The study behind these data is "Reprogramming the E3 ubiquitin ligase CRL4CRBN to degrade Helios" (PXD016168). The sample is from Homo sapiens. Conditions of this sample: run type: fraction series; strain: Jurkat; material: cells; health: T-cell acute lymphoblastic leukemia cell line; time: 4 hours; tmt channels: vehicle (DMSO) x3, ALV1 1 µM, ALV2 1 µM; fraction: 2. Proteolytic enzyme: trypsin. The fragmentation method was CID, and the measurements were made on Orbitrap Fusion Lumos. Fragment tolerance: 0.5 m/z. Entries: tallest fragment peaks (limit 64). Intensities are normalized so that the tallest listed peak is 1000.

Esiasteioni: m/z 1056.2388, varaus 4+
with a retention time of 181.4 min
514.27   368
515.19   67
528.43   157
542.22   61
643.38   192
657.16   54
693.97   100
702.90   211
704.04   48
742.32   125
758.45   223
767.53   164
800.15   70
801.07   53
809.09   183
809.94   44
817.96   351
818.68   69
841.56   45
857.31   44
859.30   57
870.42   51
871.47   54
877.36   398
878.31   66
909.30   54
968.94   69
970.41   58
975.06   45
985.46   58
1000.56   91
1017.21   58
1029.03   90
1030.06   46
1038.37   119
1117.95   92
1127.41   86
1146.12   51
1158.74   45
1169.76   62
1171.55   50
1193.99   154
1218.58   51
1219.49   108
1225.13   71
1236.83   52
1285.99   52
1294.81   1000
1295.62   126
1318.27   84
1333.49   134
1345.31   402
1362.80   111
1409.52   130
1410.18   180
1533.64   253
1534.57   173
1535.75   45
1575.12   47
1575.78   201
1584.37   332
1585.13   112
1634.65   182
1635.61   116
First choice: [+229.1629]-GDSEDGSPSGTNAETPSGDDFSLSLADTNLPSEVEPELR
Certainty: strong
Modified residues: a TMT 6/10/11-plex tag on the N-terminus; Backbone bonds with an ion: 13 of 38; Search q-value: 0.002; Species: Homo sapiens
Explained peaks:
514.27   368 = y4
515.19   67 = y4 13C
528.43   157 = y9^2
542.22   61 = ?
643.38   192 = y5
657.16   54 = ?
693.97   100 = ?
702.90   211 = b13^2
704.04   48 = ?
742.32   125 = y6
758.45   223 = ?
767.53   164 = b14^2
800.15   70 = ?
801.07   53 = ?
809.09   183 = ?
809.94   44 = ?
817.96   351 = b15^2
818.68   69 = ?
841.56   45 = ?
857.31   44 = ?
859.30   57 = b7-H2O
870.42   51 = ?
871.47   54 = y7
877.36   398 = b7
878.31   66 = b7 13C
909.30   54 = ?
968.94   69 = ?
970.41   58 = ?
975.06   45 = ?
985.46   58 = y18^2
1000.56   91 = ?
1017.21   58 = ?
1029.03   90 = ?
1030.06   46 = ?
1038.37   119 = ?
1117.95   92 = b21-H2O^2
1127.41   86 = b21^2
1146.12   51 = ?
1158.74   45 = ?
1169.76   62 = ?
1171.55   50 = ?
1193.99   154 = ?
1218.58   51 = ?
1219.49   108 = b11
1225.13   71 = ?
1236.83   52 = ?
1285.99   52 = ?
1294.81   1000 = y24^2
1295.62   126 = ?
1318.27   84 = b25-H2O^2
1333.49   134 = b12
1345.31   402 = y25^2
1362.80   111 = b26^2
1409.52   130 = y26^2
1410.18   180 = ?
1533.64   253 = b14
1534.57   173 = b14 13C
1535.75   45 = ?
1575.12   47 = ?
1575.78   201 = ?
1584.37   332 = b30^2
1585.13   112 = ?
1634.65   182 = b15
1635.61   116 = b15 13C